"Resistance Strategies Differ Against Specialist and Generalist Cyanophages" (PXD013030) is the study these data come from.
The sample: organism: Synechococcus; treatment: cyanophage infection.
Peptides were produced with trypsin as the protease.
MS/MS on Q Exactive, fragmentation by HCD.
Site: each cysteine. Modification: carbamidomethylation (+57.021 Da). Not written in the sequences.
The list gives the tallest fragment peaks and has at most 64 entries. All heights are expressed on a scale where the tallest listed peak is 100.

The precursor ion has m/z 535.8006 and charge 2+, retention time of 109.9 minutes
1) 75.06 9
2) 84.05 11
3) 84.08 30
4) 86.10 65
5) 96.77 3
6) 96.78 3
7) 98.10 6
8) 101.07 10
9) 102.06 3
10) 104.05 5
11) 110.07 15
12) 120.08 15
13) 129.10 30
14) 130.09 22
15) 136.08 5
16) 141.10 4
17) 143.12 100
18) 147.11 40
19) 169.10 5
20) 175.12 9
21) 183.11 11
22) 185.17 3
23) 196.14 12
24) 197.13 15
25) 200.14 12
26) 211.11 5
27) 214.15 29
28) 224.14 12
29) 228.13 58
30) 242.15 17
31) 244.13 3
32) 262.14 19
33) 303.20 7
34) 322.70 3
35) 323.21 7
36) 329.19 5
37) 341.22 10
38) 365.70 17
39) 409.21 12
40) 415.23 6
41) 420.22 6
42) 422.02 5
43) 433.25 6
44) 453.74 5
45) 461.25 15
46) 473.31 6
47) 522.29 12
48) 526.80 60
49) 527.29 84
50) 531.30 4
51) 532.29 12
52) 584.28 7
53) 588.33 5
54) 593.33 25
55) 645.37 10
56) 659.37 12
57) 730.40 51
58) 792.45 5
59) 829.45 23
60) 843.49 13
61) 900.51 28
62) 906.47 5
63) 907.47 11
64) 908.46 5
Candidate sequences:
- QLVHALFDK: 0.90
Mods: none
Formula: C50H79N13O13
Calculated monoisotopic mass: 1069.5920 Da
Backbone bonds with an ion: 7 of 8
Ion assignments: 84.05 Imm-Q-NH3; 84.08 Imm-K-NH3; 86.10 Imm-L/I; 101.07 a1; 110.07 Imm-H; 120.08 Imm-F; 129.10 y1-H2O; 130.09 y1-NH3; 147.11 y1; 214.15 a2; 224.14 b2-H2O; 242.15 b2; 244.13 y2-H2O; 262.14 y2; 322.70 b6-H2O 2+; 323.21 b3-H2O; 341.22 b3; 365.70 y6 2+; 409.21 y3; 415.23 y7 2+; 453.74 b8-H2O 2+; 461.25 b4-NH3; 522.29 y4; 526.80 parent-H2O 2+; 527.29 parent-NH3 2+; 531.30 b5-H2O; 532.29 b5-NH3; 593.33 y5; 645.37 b6-NH3; 829.45 y7; 907.47 b8-NH3